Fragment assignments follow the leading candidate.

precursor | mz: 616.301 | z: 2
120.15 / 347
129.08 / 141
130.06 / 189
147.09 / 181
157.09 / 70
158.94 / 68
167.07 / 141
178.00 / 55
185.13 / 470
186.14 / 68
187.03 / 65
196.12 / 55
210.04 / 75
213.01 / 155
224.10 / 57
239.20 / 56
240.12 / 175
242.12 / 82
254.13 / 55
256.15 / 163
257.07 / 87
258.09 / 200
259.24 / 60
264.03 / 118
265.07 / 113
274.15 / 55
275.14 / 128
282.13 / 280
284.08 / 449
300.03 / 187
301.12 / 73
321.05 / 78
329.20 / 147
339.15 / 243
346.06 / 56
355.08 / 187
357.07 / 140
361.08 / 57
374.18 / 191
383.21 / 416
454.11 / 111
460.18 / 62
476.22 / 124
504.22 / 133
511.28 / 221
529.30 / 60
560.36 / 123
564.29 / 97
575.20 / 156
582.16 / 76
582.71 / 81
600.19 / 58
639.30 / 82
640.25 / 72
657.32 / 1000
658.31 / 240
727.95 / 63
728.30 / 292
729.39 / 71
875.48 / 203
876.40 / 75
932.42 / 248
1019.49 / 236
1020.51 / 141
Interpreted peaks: y1 +K 147.09, y2 +Q 275.14, y3 +V 374.18, y4 +E[+57.0215] 560.36, y5 +P 657.32, y6 +A 728.30, y7 +F 875.48, y8 +G 932.42, y9 +S 1019.49, b2 +DP 213.01, b3 +S 300.03, b4 +G 357.07, b5 +F 504.22, b6 +A 575.20, y1-H2O 129.08, y1-NH3 130.06, y2-NH3 258.09, y5-H2O 639.30, b3-H2O 282.13, b4-H2O 339.15, a2 185.13, y5++ or a4 329.20, Imm-F 120.15, y5 M+1 658.31, y6 M+1 729.39, y7 M+1 876.40, y9 M+1 1020.51
Putative peptide: DPSGFAPE[+57.0215]VQK (0.75); else something else (0.25)

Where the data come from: Proteins were digested with trypsin. Frag. method: HCD. The fragment scans are low resolution (about ±0.5 m/z).